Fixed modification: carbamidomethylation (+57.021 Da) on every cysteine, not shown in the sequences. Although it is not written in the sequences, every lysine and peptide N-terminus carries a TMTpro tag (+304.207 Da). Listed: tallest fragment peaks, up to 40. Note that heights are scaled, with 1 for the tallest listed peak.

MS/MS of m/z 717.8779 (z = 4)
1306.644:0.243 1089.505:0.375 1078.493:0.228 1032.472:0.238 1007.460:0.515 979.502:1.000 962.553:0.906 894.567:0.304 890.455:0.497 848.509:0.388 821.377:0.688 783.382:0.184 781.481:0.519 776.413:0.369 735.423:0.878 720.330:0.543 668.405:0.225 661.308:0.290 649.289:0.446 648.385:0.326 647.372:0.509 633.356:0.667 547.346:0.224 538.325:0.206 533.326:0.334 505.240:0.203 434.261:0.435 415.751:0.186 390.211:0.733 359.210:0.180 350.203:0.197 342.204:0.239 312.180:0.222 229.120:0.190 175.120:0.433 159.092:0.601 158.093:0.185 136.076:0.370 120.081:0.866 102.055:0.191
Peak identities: y1 = 175.120; y2 = 312.180; y6 = 783.382; y8 = 979.502; y11 = 1306.644; b1 = 434.261; b2 = 533.326; b3 = 647.372; b4 = 776.413; b5 = 890.455; y1-NH3 = 158.093; internal IDL = 342.204; imm. E = 102.055; imm. F = 120.081
Plausible peptides: {"EVNENFAIDLIAQQPVNEVEHR": "90%"}
Modifications: only the fixed ones
Calculated mass: 2867.4738 Da
Precursor error: +3.0 ppm
Share of listed intensity explained: 35%
Cleavages seen: 10 of 21
From protein: NADH dehydrogenase [ubiquinone] iron-sulfur protein 6, mitochondrial (Ndufs6, P52503)
Location: 54-75
Species: Mus musculus
Precursor neutral mass: 2867.482 Da
Order taken from the database: F6-I11, A12-Q14, P15-V16, N17-E20

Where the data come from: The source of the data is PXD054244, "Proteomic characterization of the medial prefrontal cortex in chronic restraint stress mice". Biological source: Mus musculus. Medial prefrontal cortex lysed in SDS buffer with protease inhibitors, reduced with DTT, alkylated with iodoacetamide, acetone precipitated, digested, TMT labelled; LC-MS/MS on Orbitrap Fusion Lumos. Sample details: material: medial prefrontal cortex. Cleaved with trypsin. For these measurements the instrument was Orbitrap Fusion Lumos.